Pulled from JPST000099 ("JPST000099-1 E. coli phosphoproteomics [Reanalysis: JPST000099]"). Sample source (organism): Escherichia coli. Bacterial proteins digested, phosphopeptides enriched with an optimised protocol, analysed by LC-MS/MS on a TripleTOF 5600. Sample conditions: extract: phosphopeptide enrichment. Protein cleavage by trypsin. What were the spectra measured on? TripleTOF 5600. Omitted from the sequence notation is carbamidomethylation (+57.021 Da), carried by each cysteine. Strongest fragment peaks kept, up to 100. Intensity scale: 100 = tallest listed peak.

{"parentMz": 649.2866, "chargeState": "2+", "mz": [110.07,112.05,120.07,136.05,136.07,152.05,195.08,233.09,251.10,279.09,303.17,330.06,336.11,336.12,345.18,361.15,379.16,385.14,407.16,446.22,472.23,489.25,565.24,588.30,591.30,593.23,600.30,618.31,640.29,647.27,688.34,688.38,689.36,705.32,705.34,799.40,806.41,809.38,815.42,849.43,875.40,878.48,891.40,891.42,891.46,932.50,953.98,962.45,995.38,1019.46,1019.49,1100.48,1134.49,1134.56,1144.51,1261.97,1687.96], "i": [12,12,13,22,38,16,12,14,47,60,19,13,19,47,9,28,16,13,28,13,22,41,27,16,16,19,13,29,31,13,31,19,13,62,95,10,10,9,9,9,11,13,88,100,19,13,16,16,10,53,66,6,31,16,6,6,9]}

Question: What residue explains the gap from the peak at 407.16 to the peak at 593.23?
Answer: With a residue mass of 186.08, tryptophan (W) matches the gap of 186.07.

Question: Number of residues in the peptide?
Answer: It has 11 residues.

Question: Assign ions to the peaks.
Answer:
- imm. Y, 136.07
- a2, 251.10
- b2, 279.09
- y3, 303.17
- b3, 336.12
- a4, 379.16
- b4, 407.16
- y4-NH3, 472.23
- y4, 489.25
- a5, 565.24
- b5, 593.23
- parent-H2O++, 640.29
- y6, 705.34
- y7, 891.40
- y8, 962.45
- b8, 995.38
- y9, 1019.46
- y10, 1134.49

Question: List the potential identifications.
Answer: YDGAWSEWGAR (very high, 99%)

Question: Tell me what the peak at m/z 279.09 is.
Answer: m/z 279.09 is identified as b2, representing the first 2 residues (YD), charge 1+.

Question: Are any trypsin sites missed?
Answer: No.